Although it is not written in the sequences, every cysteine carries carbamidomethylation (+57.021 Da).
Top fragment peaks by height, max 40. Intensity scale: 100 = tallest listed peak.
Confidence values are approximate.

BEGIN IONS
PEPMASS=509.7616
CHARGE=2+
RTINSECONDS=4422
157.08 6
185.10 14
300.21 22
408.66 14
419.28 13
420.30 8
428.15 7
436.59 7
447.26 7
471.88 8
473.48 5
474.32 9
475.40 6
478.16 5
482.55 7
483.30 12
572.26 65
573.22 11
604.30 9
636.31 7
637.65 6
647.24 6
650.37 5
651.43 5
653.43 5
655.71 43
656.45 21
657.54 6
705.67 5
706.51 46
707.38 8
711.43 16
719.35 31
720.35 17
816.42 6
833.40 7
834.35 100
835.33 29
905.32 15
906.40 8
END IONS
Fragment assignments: a2 (157.08), b2 (185.10), b3 (300.21), y7-H2O 2+ (408.66), y3 (428.15), b4 (447.26), y5 (572.26), y6 (719.35), y6 M+1 (720.35), y7-H2O (816.42), y7 (834.35), y7 M+1 (835.33), y8 (905.32), y8 M+1 (906.40)
Top hit: LADFGSCLK(+8) (confident)
Monoisotopic mass: 1017.5045 Da
Precursor mass error: +4.1 ppm
Explained intensity: 54%
Measured neutral mass: 1017.509 Da
Order not fixed by the main ion series: G5-S6, C7-K9

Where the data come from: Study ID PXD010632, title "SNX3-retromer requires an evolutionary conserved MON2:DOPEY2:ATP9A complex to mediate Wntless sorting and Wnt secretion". organism=Homo sapiens. The study identifies interaction partners of the retromer-associated sorting nexin SNX3 in human cells to understand how SNX3-retromer sorts the Wnt chaperone Wntless. GFP, GFP-SNX3 and GFP-SNX12 expressing RPE-1 cells were SILAC-labelled, immunoisolated with GFP traps, pooled and analysed together in one multiplexed LC-MS/MS dataset. Sample details: strain: RPE-1; material: cell lysate; extract: GFP nanotrap immunoprecipitation; silac channels: GFP (light), GFP-SNX3 (medium), GFP-SNX12 (heavy). Peptides were produced with trypsin as the protease. Mass spectrometer: LTQ Orbitrap Velos. Fragmentation method: CID. Low-resolution MS/MS; allow 0.5 m/z on fragment masses.